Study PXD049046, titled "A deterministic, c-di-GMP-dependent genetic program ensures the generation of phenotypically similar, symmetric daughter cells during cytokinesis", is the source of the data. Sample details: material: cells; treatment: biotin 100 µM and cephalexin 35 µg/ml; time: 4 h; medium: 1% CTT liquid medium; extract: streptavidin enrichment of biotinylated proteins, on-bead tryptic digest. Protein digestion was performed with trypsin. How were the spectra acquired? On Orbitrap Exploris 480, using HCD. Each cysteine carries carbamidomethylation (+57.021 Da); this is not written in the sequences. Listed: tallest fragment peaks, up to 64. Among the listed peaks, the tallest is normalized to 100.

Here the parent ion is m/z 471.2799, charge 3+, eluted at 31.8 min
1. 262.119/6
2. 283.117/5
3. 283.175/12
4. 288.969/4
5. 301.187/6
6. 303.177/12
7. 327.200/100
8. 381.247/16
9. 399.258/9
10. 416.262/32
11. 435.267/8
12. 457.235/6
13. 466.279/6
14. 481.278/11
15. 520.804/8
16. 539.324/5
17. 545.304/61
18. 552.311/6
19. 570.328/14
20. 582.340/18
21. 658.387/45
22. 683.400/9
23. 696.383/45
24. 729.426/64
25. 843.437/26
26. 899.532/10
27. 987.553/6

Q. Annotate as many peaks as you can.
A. 729.43: y6; 545.30: y4; 658.39: y5; 416.26: y3; 570.33: b7; 303.18: y2; 899.53: y8; 683.40: b8; 552.31: b7-H2O

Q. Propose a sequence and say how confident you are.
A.
- ALGLASGIALELQR	0.99

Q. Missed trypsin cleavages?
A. None were missed.